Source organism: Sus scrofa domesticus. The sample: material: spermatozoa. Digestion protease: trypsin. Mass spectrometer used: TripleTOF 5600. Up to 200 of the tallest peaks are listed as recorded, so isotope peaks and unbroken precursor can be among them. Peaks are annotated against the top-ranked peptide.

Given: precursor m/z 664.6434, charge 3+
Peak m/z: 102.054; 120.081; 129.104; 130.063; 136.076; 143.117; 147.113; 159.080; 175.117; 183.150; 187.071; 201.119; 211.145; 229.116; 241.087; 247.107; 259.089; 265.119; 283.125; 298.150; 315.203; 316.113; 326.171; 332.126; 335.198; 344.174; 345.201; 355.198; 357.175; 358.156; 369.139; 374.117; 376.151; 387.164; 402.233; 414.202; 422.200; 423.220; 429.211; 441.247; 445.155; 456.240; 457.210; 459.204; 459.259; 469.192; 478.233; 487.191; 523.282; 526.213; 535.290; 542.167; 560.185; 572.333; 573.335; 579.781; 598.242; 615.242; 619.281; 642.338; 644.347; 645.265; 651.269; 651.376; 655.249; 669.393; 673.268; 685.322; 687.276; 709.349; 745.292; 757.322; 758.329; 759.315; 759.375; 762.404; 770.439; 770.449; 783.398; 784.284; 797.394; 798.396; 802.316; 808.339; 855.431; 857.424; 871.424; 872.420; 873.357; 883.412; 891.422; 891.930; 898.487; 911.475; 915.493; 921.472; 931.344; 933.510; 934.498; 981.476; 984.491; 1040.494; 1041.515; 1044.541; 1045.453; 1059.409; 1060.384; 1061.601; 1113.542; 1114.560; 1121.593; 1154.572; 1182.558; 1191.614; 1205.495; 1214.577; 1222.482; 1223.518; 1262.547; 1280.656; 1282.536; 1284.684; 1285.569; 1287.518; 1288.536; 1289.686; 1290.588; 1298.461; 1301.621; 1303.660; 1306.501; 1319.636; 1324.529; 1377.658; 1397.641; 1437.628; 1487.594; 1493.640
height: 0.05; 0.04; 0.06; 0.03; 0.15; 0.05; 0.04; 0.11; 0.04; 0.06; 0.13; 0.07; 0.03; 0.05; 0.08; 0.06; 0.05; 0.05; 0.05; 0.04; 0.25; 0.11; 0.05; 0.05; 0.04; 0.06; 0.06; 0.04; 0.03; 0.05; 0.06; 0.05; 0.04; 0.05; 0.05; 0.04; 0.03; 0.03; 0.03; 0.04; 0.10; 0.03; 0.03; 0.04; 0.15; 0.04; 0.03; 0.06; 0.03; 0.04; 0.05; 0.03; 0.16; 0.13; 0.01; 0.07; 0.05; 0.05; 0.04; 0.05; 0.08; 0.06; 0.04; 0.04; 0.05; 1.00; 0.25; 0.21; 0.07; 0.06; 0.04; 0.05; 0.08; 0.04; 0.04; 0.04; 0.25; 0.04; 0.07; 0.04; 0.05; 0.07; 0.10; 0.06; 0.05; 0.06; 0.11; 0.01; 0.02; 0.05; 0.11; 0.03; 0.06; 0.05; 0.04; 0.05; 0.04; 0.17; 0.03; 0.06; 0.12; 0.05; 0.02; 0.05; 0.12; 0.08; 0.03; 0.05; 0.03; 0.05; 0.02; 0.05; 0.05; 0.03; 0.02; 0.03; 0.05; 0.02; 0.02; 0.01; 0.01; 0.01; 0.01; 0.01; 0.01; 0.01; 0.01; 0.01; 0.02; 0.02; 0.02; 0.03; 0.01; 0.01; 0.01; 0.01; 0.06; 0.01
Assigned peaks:
102.054 → imm E
136.076 → imm Y
147.113 → y1
183.150 → PI-28 internal
187.071 → b2
201.119 → y2-17
211.145 → PI internal
229.116 → DI internal
247.107 → YT-18 internal
265.119 → YT internal
315.203 → y3
316.113 → b3
335.198 → y7^2
355.198 → PIGS internal
374.117 → EED internal
402.233 → y4
441.247 → y5-18
445.155 → b4
459.259 → y5
542.167 → b5-18
560.185 → b5
572.333 → y6
573.335 → y6+i
651.376 → y7-18
655.249 → b6-18
669.393 → y7
673.268 → b6
770.439 → y8
784.284 → b7-18
802.316 → b7
915.493 → y9-18
931.344 → b8
933.510 → y9
1044.541 → y10-17
1059.409 → b9
1222.482 → b10
1301.621 → y12-18
1306.501 → b11-17
1319.636 → y12
Putative peptide: DAEEDIEEQYTPIGSPAK
Certainty: 99%
Chemical formula: C85H130N20O35
Calculated mass: 1990.9007 Da
Precursor error: +3.8 ppm
Precursor neutral mass: 1990.908 Da